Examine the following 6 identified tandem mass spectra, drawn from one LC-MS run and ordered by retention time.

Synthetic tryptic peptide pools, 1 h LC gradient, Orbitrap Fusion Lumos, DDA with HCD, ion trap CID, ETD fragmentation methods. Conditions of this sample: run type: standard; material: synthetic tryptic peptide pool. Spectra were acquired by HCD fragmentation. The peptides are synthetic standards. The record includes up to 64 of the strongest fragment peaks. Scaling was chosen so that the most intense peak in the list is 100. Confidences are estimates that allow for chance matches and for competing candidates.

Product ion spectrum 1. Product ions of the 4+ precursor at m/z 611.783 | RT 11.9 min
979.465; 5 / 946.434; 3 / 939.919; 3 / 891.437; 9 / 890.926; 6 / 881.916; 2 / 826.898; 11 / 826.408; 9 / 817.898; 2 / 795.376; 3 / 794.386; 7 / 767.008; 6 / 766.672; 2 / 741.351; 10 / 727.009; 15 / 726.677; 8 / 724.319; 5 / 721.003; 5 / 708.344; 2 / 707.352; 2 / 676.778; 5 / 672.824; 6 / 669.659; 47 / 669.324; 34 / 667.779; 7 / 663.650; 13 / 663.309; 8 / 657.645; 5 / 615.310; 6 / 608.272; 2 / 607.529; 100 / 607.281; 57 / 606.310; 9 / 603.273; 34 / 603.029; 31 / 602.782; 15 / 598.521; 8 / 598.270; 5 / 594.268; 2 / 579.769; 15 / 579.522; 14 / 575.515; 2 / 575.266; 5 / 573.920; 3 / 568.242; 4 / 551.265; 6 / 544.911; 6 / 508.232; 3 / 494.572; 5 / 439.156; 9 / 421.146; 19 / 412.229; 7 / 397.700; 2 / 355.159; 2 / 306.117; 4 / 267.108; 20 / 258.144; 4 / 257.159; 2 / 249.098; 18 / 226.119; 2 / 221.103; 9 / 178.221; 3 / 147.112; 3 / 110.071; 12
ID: EHGDPQEGLHDHLGQSTGHHQK
Estimated confidence: 0.99
Runners-up: none
Annotated peaks: 110.071 -> immonium H | 147.112 -> y1+ | 226.119 -> int. PQ | 249.098 -> b2-H2O+ | 257.159 -> y2-H2O+ | 258.144 -> y2-NH3+ | 267.108 -> b2+ | 306.117 -> b3-H2O+ | 355.159 -> int. PQE | 397.700 -> y7++ | 412.229 -> y3+ | 421.146 -> b4-H2O+ | 439.156 -> b4+ | 494.572 -> y13+++ | 508.232 -> b14+++ | 551.265 -> y15+++ | 579.522 -> y21++++ | 579.769 -> y21++++ isotope | 606.310 -> y5+ | 607.281 -> precursor-H2O++++ | 607.529 -> precursor-NH3++++ | 615.310 -> y11++ | 667.779 -> b12-H2O++ | 669.324 -> y18+++ | 669.659 -> y18+++ isotope | 672.824 -> y12++ | 676.778 -> b12++ | 707.352 -> y6+ | 724.319 -> b13-H2O++ | 726.677 -> y20+++ | 727.009 -> y20+++ isotope | 741.351 -> y13++ | 766.672 -> b21+++ | 794.386 -> y7+ | 817.898 -> y15-NH3++ | 826.408 -> y15++ | 826.898 -> y15++ isotope | 881.916 -> y16-H2O++ | 890.926 -> y16++ | 891.437 -> y16++ isotope | 939.919 -> b18-NH3++ | 946.434 -> y17-NH3++ | 979.465 -> y9+

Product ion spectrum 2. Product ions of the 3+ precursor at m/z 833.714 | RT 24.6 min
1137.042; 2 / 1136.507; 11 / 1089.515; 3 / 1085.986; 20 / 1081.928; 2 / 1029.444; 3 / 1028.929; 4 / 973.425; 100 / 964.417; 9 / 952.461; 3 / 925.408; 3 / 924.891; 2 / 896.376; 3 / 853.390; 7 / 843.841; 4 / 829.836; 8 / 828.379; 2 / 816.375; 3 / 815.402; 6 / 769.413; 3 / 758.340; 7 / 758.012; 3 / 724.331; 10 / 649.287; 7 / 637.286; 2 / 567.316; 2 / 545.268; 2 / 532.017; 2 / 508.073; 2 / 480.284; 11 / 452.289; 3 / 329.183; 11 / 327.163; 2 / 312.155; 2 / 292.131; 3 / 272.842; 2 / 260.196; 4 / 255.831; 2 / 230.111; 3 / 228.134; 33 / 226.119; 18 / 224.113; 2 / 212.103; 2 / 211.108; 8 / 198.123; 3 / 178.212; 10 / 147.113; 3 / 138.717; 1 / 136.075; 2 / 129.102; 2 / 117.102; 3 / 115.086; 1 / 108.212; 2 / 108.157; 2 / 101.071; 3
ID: VQTPQPGTNDENEHVEEDGYIK
Estimated confidence: 0.99
Runners-up: none
Annotated peaks: 101.071 -> immonium Q | 129.102 -> y1-H2O+ | 136.075 -> immonium Y | 147.113 -> y1+ | 198.123 -> int. PQ-CO | 211.108 -> b2-NH3+ | 212.103 -> int. QT-H2O | 226.119 -> int. PQ | 228.134 -> b2+ | 230.111 -> int. QT | 260.196 -> y2+ | 312.155 -> b3-NH3+ | 327.163 -> int. QTP | 329.183 -> b3+ | 480.284 -> y4+ | 545.268 -> y9++ | 724.331 -> y19+++ | 758.012 -> y20+++ | 758.340 -> y20+++ isotope | 853.390 -> y7+ | 896.376 -> y15++ | 924.891 -> y16++ | 925.408 -> y16++ isotope | 952.461 -> y8+ | 964.417 -> y17-H2O++ | 973.425 -> y17++ | 1028.929 -> y18-NH3++ | 1029.444 -> y18-NH3++ isotope | 1085.986 -> y19++ | 1089.515 -> y9+ | 1136.507 -> y20++

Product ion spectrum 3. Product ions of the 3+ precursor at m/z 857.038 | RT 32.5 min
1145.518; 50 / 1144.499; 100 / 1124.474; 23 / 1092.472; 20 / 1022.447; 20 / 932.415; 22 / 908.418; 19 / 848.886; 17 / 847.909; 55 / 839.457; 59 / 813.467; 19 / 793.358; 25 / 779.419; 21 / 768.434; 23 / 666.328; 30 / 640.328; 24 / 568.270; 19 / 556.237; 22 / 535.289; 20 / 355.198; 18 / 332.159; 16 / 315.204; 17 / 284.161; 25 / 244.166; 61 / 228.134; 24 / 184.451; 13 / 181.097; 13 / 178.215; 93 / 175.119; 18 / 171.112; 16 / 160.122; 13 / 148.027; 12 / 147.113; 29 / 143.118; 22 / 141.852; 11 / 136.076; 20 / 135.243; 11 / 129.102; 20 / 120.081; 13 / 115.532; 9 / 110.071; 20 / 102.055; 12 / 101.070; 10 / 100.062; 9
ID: GLEPEHSFSGSDSEDSELMYQPK
Estimated confidence: 0.90
Runners-up: none
Annotated peaks: 101.070 -> immonium Q | 102.055 -> immonium E | 110.071 -> immonium H | 120.081 -> immonium F | 129.102 -> y1-H2O+ | 136.076 -> immonium Y | 143.118 -> a2+ | 147.113 -> y1+ | 171.112 -> b2+ | 244.166 -> y2+ | 332.159 -> b6++ | 355.198 -> y3-NH3+ | 535.289 -> y4+ | 666.328 -> y5+ | 779.419 -> y6+ | 1022.447 -> y18++

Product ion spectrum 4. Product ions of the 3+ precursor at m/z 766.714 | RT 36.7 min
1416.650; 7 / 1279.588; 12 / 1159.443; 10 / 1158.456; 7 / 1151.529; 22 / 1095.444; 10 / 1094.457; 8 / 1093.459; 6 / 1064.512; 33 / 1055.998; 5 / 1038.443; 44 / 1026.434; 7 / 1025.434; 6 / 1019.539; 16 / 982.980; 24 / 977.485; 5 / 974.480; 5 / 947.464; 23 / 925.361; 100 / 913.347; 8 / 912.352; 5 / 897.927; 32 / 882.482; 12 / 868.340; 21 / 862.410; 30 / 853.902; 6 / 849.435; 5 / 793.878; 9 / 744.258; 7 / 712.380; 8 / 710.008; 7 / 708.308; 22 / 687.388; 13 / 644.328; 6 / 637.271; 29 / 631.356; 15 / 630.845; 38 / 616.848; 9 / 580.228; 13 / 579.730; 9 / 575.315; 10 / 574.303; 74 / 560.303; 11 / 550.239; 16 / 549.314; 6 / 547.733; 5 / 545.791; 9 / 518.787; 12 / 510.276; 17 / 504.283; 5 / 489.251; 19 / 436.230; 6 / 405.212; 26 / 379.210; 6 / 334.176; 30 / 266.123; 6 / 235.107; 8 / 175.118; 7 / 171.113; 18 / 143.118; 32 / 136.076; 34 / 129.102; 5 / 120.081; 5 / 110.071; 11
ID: AVYAVAHGLHQLLGC[+57.0215]ASGAC[+57.0215]SR
Estimated confidence: 0.99
Runners-up: none
Annotated peaks: 110.071 -> immonium H | 136.076 -> immonium Y | 143.118 -> a2+ | 171.113 -> b2+ | 175.118 -> y1+ | 235.107 -> int. YA | 266.123 -> int. HQ | 334.176 -> b3+ | 379.210 -> int. LHQ | 405.212 -> b4+ | 436.230 -> int. GLHQ | 504.283 -> b5+ | 510.276 -> b10++ | 550.239 -> y5+ | 574.303 -> b11++ | 575.315 -> b6+ | 630.845 -> b12++ | 631.356 -> b12++ isotope | 637.271 -> y6+ | 687.388 -> b13++ | 708.308 -> y7+ | 710.008 -> y20+++ | 712.380 -> b7+ | 793.878 -> y15++ | 853.902 -> y16-NH3++ | 862.410 -> y16++ | 868.340 -> y8+ | 882.482 -> b9+ | 897.927 -> y17++ | 925.361 -> y9+ | 947.464 -> y18++ | 982.980 -> y19++ | 1019.539 -> b10+ | 1038.443 -> y10+ | 1055.998 -> y20-NH3++ | 1064.512 -> y20++ | 1151.529 -> y11+ | 1279.588 -> y12+ | 1416.650 -> y13+

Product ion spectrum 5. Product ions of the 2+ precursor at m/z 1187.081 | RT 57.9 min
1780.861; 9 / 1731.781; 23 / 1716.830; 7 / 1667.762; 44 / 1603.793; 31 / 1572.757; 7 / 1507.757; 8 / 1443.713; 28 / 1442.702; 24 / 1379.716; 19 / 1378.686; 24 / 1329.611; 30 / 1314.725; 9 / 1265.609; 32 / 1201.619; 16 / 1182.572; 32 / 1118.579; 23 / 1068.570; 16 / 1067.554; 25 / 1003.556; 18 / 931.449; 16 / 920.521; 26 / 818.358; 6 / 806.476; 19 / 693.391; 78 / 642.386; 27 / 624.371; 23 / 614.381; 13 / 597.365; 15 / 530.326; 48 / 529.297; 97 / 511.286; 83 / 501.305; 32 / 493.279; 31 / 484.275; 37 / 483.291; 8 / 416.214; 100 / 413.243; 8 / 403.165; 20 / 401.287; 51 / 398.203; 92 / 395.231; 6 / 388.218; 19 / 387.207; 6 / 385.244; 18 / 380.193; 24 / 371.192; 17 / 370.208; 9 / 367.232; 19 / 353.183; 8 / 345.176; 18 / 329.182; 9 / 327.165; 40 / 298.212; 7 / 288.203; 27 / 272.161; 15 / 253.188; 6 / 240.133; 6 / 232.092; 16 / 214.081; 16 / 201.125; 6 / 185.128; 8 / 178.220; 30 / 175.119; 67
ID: SGSLALIC[+57.0215]ELM[+15.9949]DM[+15.9949]NIYELIR
Estimated confidence: 0.99
Runners-up: none
Annotated peaks: 175.119 -> y1+ | 185.128 -> int. LA | 201.125 -> int. SL | 214.081 -> b3-H2O+ | 232.092 -> b3+ | 272.161 -> int. SLA | 288.203 -> y2+ | 298.212 -> int. LAL | 327.165 -> b4-H2O+ | 329.182 -> int. GSLA | 345.176 -> b4+ | 385.244 -> int. SLAL | 387.207 -> int. LIC[+57.0215] | 388.218 -> a5+ | 398.203 -> b5-H2O+ | 401.287 -> y3+ | 403.165 -> int. IC[+57.0215]E | 416.214 -> b5+ | 501.305 -> a6+ | 511.286 -> b6-H2O+ | 529.297 -> b6+ | 530.326 -> y4+ | 614.381 -> a7+ | 624.371 -> b7-H2O+ | 642.386 -> b7+ | 693.391 -> y5+ | 806.476 -> y6+ | 920.521 -> y7+ | 931.449 -> b9+ | 1003.556 -> y8-CH4SO+ | 1067.554 -> y8+ | 1068.570 -> y8+ isotope | 1118.579 -> y9-CH4SO+ | 1182.572 -> y9+ | 1265.609 -> y10-CH4SO+ | 1329.611 -> y10+ | 1378.686 -> y11-CH4SO+ | 1442.702 -> y11+ | 1443.713 -> y11+ isotope | 1507.757 -> y12-CH4SO+ | 1667.762 -> y13-CH4SO+ | 1731.781 -> y13+ | 1780.861 -> y14-CH4SO+

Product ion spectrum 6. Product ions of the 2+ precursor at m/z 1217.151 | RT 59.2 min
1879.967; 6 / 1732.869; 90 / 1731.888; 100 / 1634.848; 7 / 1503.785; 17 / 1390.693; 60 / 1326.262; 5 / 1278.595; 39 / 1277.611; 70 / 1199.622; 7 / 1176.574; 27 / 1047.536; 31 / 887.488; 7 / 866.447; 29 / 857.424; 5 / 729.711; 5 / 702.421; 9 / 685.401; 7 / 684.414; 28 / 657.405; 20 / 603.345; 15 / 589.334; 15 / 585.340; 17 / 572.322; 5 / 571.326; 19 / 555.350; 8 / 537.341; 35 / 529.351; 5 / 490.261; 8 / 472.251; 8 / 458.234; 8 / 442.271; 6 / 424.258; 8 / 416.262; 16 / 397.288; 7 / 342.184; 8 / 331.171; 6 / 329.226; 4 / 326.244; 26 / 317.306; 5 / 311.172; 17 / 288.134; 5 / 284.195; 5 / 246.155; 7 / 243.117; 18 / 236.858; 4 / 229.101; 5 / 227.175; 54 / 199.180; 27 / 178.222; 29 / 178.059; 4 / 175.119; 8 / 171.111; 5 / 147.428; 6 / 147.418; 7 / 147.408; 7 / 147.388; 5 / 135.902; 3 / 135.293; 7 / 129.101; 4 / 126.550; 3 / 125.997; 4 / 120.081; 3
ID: LIVAGTFPMLLTEC[+57.0215]TEQLGLAR
Estimated confidence: 0.99
Runners-up: none
Annotated peaks: 120.081 -> immonium F | 171.111 -> int. VA | 175.119 -> y1+ | 199.180 -> a2+ | 227.175 -> b2+ | 229.101 -> int. PM | 246.155 -> y2+ | 284.195 -> int. IVA | 326.244 -> b3+ | 342.184 -> int. PML | 397.288 -> b4+ | 416.262 -> y4+ | 529.351 -> y5+ | 537.341 -> b6-H2O+ | 555.350 -> b6+ | 657.405 -> y6+ | 684.414 -> b7-H2O+ | 702.421 -> b7+ | 857.424 -> y15-H2O++ | 866.447 -> y15++ | 887.488 -> y8+ | 1047.536 -> y9+ | 1176.574 -> y10+ | 1277.611 -> y11+ | 1278.595 -> y11+ isotope | 1390.693 -> y12+ | 1503.785 -> y13+ | 1634.848 -> y14+ | 1731.888 -> y15+ | 1732.869 -> y15+ isotope